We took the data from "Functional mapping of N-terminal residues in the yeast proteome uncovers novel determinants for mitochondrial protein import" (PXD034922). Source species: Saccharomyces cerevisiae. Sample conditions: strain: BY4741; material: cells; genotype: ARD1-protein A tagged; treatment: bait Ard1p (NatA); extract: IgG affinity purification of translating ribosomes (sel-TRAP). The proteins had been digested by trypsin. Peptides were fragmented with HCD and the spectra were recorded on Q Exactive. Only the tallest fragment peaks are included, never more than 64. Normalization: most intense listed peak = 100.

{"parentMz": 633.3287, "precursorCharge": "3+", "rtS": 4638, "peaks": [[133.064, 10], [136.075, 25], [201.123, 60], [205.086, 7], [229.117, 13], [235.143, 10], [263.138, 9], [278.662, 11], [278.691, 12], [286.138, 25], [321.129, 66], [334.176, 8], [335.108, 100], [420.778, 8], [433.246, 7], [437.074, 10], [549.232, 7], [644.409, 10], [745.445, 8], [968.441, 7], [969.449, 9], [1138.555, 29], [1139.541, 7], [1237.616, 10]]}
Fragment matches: 968.441 [y8], 1138.555 [y10 +GL], 1237.616 [y11 +V], 229.117 [b2 +DL], 286.138 [b3 +G], 201.123 [a2], 334.176 [internal-GLY], 433.246 [internal-GLYV], 136.075 [immonium Y], 969.449 [y8 isotope]
Match: DLGLYVVGLFDTYHASK
Assignment confidence: 90%
Theoretical neutral mass: 1896.9622 Da; Error: +1.1 ppm; Share of listed intensity explained: 41%; Protein match: Exosome complex exonuclease RRP6 (RRP6, Q12149); Observed mass: 1896.964 Da; Residues whose order the peaks leave open: D1-L2, L4-V6, G8-L9, F10-K17